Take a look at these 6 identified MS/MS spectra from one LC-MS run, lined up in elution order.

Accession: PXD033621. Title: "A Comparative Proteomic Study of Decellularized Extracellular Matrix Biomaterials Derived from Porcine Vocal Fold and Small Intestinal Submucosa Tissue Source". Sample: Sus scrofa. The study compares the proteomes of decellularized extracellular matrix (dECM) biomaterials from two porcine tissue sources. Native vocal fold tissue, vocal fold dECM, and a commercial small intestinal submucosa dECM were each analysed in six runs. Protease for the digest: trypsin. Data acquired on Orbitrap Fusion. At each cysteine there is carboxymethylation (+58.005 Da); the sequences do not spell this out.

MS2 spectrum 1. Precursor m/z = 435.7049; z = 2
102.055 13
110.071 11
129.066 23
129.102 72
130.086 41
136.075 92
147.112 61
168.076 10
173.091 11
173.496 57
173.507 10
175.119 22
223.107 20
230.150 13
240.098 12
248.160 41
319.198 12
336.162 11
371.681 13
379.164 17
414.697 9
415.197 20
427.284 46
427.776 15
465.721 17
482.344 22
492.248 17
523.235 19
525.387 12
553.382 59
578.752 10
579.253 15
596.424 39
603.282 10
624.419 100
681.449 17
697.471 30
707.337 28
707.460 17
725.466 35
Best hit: YSQICAK
How sure: 99%
Peak labels:
m/z 147.112: y1
m/z 707.337: y6
m/z 379.164: b3
m/z 492.248: b4
m/z 129.102: y1-H2O
m/z 130.086: y1-NH3
m/z 603.282: y5-NH3
m/z 223.107: a2
m/z 136.075: immonium Y

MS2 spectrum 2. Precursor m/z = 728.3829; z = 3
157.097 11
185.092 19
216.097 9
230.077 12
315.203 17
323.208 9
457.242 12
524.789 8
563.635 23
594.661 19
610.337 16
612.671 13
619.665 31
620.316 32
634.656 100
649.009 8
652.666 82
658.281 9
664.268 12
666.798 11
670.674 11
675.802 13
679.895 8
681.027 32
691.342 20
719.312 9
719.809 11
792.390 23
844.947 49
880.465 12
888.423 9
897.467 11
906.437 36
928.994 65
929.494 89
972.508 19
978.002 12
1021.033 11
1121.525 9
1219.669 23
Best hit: AAPSPAPAEATPPKPGEAEVPAK
How sure: 90%
Peak labels:
m/z 315.203: y3
m/z 897.467: y9
m/z 1219.669: y12
m/z 610.337: y12^2
m/z 844.947: y17^2
m/z 880.465: y18^2
m/z 928.994: y19^2
m/z 972.508: y20^2
m/z 1021.033: y21^2
m/z 681.027: y21^3
m/z 792.390: b9
m/z 323.208: internal PPK
m/z 929.494: y19^2 iso1

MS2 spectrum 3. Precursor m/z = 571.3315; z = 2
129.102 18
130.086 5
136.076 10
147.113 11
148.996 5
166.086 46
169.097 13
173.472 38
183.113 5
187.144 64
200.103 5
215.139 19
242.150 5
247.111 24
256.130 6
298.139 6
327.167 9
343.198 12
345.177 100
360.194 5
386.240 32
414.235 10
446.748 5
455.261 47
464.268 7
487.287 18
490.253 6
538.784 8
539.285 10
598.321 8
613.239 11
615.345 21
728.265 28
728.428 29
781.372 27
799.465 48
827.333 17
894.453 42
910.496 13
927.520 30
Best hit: TLQALQTPAAK
How sure: 99%
Peak labels:
m/z 147.113: y1
m/z 386.240: y4
m/z 487.287: y5
m/z 615.345: y6
m/z 728.428: y7
m/z 799.465: y8
m/z 927.520: y9
m/z 464.268: y9^2
m/z 215.139: b2
m/z 343.198: b3
m/z 414.235: b4
m/z 129.102: y1-H2O
m/z 130.086: y1-NH3
m/z 598.321: y6-NH3
m/z 910.496: y9-NH3
m/z 455.261: y9-H2O^2
m/z 187.144: a2
m/z 169.097: internal PA
m/z 200.103: internal QA
m/z 242.150: internal LQ
m/z 327.167: internal QTP

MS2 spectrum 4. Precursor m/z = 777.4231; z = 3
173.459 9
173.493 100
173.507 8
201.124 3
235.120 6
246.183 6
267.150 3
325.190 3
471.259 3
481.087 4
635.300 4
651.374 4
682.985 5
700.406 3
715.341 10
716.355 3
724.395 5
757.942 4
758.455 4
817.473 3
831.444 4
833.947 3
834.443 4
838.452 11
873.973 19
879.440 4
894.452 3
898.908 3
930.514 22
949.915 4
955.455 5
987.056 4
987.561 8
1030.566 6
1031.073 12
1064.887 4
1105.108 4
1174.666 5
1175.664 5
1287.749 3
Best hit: AAQSLLACGVALGVLRPNYEVK
How sure: 90%
Peak labels:
m/z 246.183: y2
m/z 1174.666: y10
m/z 1287.749: y11
m/z 757.942: y14^2
m/z 838.452: y15^2
m/z 873.973: y16^2
m/z 930.514: y17^2
m/z 987.056: y18^2
m/z 1030.566: y19^2
m/z 471.259: b5
m/z 955.455: b10-NH3
m/z 987.561: y18^2 iso1
m/z 1031.073: y19^2 iso1
m/z 1175.664: y10 iso1

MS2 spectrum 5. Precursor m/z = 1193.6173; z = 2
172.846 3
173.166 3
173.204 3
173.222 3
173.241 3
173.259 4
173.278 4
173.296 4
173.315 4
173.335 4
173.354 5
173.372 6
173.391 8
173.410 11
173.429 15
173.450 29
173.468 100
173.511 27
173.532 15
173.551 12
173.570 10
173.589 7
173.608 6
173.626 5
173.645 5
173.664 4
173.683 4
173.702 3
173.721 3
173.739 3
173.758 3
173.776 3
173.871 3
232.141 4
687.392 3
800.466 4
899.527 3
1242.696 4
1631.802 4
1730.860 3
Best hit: VDASVALVCDLQNTVINDLIGR
How sure: 90%
Peak labels:
m/z 232.141: y2
m/z 800.466: y7
m/z 899.527: y8
m/z 1242.696: y11
m/z 1631.802: y14
m/z 1730.860: y15

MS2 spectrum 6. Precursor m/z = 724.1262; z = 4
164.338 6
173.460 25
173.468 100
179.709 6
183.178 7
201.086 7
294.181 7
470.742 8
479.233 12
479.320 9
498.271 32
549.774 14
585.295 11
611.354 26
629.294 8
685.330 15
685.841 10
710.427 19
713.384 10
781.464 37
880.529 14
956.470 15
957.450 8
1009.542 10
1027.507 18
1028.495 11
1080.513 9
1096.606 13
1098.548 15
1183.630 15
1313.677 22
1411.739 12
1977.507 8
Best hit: TGPAATTLADGAAAEALVESSEVAVIGFFK
How sure: 90%
Peak labels:
m/z 294.181: y2
m/z 498.271: y4
m/z 611.354: y5
m/z 710.427: y6
m/z 781.464: y7
m/z 880.529: y8
m/z 1096.606: y10
m/z 1183.630: y11
m/z 1411.739: y13
m/z 713.384: b8
m/z 956.470: b11
m/z 1027.507: b12
m/z 1098.548: b13
m/z 201.086: internal AE